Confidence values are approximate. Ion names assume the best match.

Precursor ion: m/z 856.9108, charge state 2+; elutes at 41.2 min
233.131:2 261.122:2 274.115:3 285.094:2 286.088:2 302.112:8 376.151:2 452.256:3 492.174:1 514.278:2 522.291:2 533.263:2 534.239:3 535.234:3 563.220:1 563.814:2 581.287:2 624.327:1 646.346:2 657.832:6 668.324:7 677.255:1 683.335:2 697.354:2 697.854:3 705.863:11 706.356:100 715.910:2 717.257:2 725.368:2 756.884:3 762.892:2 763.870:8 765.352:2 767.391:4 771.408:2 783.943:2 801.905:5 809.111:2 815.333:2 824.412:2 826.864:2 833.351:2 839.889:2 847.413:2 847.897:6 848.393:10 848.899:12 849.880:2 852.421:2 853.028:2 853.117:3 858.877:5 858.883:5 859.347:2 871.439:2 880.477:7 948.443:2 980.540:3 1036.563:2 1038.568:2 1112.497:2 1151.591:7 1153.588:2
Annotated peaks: {"y_5": 581.287, "y_6": 668.324, "y_7": 767.391, "y_8": 880.477, "y_10": 1036.563, "y_11": 1151.591, "y_12++": 657.832, "y_13++": 706.356, "y_14++": 763.870, "b_2": 302.112, "b_5": 677.255, "b_7": 833.351, "y_13-H2O++": 697.354, "b_6-NH3": 717.257, "b_7-H2O": 815.333, "a_2": 274.115, "parent-H2O++": 847.897, "parent-NH3++": 848.393, "internal PY": 261.122, "internal DPY": 376.151, "y_13-H2O++ iso1": 697.854, "parent-NH3++ iso1": 848.899}
Best candidate: WDPYN[Deamidated]GVIVSEFTGK
Conf.: near certain
Mods: deamidation on N5 | Precursor error: -1.3 ppm | Explained intensity: 67% | Protein: DNA-directed RNA polymerase subunit beta' (rpoC, A0A444W0W1) | Precursor neutral mass: 1711.807 Da | Order not shown by the fragments: G6-V7, E11-K15

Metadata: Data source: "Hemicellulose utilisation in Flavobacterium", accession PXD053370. Organism: Flavobacterium sp. F52. Recorded for this sample: material: whole cells; medium: minimal A medium with glucose. The peptides result from digestion with trypsin. MS used: Orbitrap Fusion.